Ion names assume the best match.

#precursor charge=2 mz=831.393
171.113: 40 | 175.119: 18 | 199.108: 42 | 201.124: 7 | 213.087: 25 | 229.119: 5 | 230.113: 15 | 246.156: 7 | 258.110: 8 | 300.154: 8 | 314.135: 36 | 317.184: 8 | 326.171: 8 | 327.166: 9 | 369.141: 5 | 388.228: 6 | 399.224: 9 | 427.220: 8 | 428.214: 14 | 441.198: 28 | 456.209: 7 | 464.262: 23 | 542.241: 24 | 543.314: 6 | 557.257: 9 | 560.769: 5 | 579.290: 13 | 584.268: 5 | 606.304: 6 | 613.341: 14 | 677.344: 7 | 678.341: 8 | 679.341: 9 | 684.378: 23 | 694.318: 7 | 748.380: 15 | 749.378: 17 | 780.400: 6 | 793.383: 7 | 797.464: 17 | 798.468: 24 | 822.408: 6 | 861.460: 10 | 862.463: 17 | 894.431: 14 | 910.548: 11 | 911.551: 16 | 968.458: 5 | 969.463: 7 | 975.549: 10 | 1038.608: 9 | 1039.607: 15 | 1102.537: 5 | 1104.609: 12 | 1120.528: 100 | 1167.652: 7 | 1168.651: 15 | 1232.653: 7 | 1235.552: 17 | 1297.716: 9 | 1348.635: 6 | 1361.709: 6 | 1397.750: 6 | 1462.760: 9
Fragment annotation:
a2	171.113
y1	175.119
b2	199.108
int TV	201.124
int PD	213.087
int DL	229.119
y2	246.156
b3	314.135
int PDL	326.171
a4	399.224
b4	427.220
int PDLD	441.198
y4	464.262
b5	542.241
y10^2	560.769
y5	579.290
y6	694.318
y7	793.383
y8	894.431
b9	968.458
y10	1120.528
y11	1235.552
y12	1348.635
Suggested sequence: TPDLDPETVDDAFAR 90%
Chemical formula: C71H108N18O28 | Share of listed intensity explained: 52% | Cleavages seen: 11 of 14 | Specificity: one end was not made by the enzyme | Stretches of unproven order: T1-P2, P6-E7, A12-F13

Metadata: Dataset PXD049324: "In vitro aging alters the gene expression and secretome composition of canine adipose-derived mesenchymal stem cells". Sampled organism(s): Canis lupus familiaris. Protease used: trypsin. For these measurements the instrument was Q Exactive Plus.